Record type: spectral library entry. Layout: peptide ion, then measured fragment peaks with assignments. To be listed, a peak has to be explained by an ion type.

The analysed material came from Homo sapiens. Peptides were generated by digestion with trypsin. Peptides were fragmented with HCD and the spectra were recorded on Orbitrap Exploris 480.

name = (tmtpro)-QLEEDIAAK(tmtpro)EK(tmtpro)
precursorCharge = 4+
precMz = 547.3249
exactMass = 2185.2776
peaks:
- 227.0654 = 11 internal ED-18
- 241.0811 = 10 internal EE-18
- 243.1329 = 5 internal LE
- 245.0760 = 11 internal ED
- 259.0919 = 4 internal EE
- 281.6787 = 3 y2-18^2+
- 305.2134 = 37 tag ion
- 356.1075 = 7 internal EED-18
- 374.1174 = 4 internal EED
- 405.2773 = 6 a1
- 433.2714 = 71 b1
- 451.3184 = 30 y1
- 504.3443 = 8 internal AK(tmtpro)
- 506.8341 = 32 y3^2+
- 518.3602 = 6 a2
- 529.3282 = 5 b2-17
- 533.3484 = 3 y4-18^2+
- 542.3527 = 46 y4^2+
- 562.3500 = 7 y2-18
- 575.3809 = 10 internal AAK(tmtpro)
- 577.8710 = 61 y5^2+
- 580.3607 = 27 y2
- 634.4133 = 7 y6^2+
- 675.3972 = 51 b3
- 691.9264 = 8 y7^2+
- 756.4482 = 6 y8^2+
- 804.4394 = 12 b4
- 901.4555 = 5 b5-18
- 919.4654 = 100 b5
- 1032.5510 = 4 b6
END
Confidence: secure

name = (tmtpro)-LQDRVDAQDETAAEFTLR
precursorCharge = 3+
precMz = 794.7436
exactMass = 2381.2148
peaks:
- 120.0805 = 44 imm. F
- 158.0919 = 15 y1-17
- 175.1185 = 100 y1
- 271.1756 = 11 y2-17
- 305.2136 = 33 tag ion
- 409.2446 = 15 b4^2+
- 418.2974 = 20 b1
- 516.2925 = 55 b6^2+
- 536.3173 = 32 y4
- 546.3553 = 17 b2
- 661.3839 = 21 b3
- 665.3624 = 11 y5
- 673.3532 = 41 b9^2+
- 736.3972 = 16 y6
- 737.8743 = 17 b10^2+
- 779.3960 = 12 b11-18^2+
- 788.3985 = 20 b11^2+
- 800.4579 = 17 b4-17
- 807.4332 = 21 y7
- 823.9156 = 22 b12^2+
- 859.4344 = 26 b13^2+
- 861.4246 = 44 y15^2+
- 908.4811 = 37 y8
- 923.9556 = 38 b14^2+
- 1037.5233 = 73 y9
- 1152.5529 = 26 y10
- 1280.6078 = 11 y11
- 1351.6459 = 59 y12
- 1466.6761 = 17 y13
END
Confidence: secure

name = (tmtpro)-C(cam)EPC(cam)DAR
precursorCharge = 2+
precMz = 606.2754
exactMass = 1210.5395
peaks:
- 112.0866 = 2 imm. R-17
- 158.0920 = 6 y1-17
- 175.1184 = 18 y1
- 229.1288 = 5 y2-17
- 230.0949 = 1 internal PC(cam)-28
- 246.1554 = 100 y2
- 258.0900 = 3 internal PC(cam)
- 305.2137 = 3 tag ion
- 344.1552 = 2 y3-17
- 347.1011 = 1 internal C(cam)DA
- 361.1820 = 2 y3
- 373.1166 = 7 internal PC(cam)D
- 437.2493 = 2 a1
- 444.1532 = 3 internal PC(cam)DA
- 465.2435 = 8 b1
- 566.2914 = 6 a2
- 594.2861 = 24 b2
- 601.2384 = 8 y5-17
- 618.2646 = 28 y5
- 747.3074 = 3 y6
- 823.3732 = 2 a4
- 851.3676 = 2 b4
- 966.3958 = 21 b5
END
Confidence: secure

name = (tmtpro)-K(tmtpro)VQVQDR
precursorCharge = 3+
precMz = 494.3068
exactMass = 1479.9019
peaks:
- 112.0867 = 9 imm. R-17
- 158.0922 = 13 y1-17
- 175.1186 = 100 y1
- 273.1186 = 5 y2-17
- 290.1455 = 5 y2
- 305.2139 = 18 tag ion
- 369.2609 = 8 b1^2+
- 418.2040 = 6 y3
- 418.7950 = 13 b2^2+
- 482.8242 = 24 b3^2+
- 517.2712 = 6 y4
- 532.3575 = 9 b4^2+
- 645.3296 = 7 y5
- 653.9035 = 9 b6^2+
- 744.3981 = 16 y6
END
Confidence: secure

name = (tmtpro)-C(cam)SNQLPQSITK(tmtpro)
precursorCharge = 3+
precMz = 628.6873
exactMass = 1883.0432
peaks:
- 184.0712 = 5 internal SN-18
- 198.1233 = 11 internal PQ-28
- 202.0820 = 7 internal SN
- 226.1182 = 36 internal PQ
- 295.1395 = 25 internal PQS-18
- 305.2138 = 13 tag ion
- 313.1502 = 20 internal PQS
- 431.7689 = 3 y5-18^2+
- 451.3189 = 36 y1
- 465.2441 = 37 b1
- 480.7884 = 3 y6-17^2+
- 489.3004 = 8 y6^2+
- 534.2662 = 3 b2-18
- 552.2764 = 10 b2
- 552.3666 = 78 y2
- 638.3220 = 4 a3
- 648.3085 = 4 b3-18
- 665.4501 = 19 y3
- 666.3185 = 30 b3
- 734.4720 = 3 y4-18
- 752.4822 = 43 y4
- 766.3813 = 20 a4
- 777.3501 = 3 b4-17
- 794.3767 = 100 b4
- 879.4661 = 14 a5
- 880.5406 = 4 y5
- 890.4312 = 4 b5-17
- 907.4604 = 55 b5
- 959.5783 = 4 y6-18
- 977.5926 = 31 y6
END
Confidence: secure

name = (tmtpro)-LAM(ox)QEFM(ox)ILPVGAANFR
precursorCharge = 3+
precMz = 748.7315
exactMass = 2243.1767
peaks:
- 120.0805 = 32 imm. F
- 169.1331 = 10 internal PV-28
- 175.1185 = 8 y1
- 183.1487 = 4 internal LP-28
- 197.1280 = 4 internal PV
- 211.1435 = 5 internal LP
- 254.1492 = 3 internal PVG
- 258.1079 = 8 internal QE
- 295.1105 = 5 internal FM(ox)
- 305.2137 = 5 tag ion
- 325.1861 = 4 internal PVGA
- 405.1760 = 4 internal QEF
- 416.2257 = 4 y8^2+
- 418.2975 = 11 b1
- 489.3344 = 19 b2
- 572.3707 = 3 b3-64
- 635.3245 = 17 y6
- 636.3687 = 28 b3
- 700.4287 = 3 b4-64
- 734.3916 = 8 y7
- 764.4277 = 12 b4
- 814.4185 = 6 y8-17
- 829.4731 = 5 b5-64
- 831.4448 = 100 y8
- 893.4702 = 25 b5
- 944.5287 = 15 y9
- 976.5415 = 3 b6-64
- 1040.5374 = 8 b6
- 1057.6133 = 9 y10
- 1123.5740 = 4 b7-64
- 1140.6514 = 4 y11-64
- 1187.5739 = 5 b7
END
Confidence: secure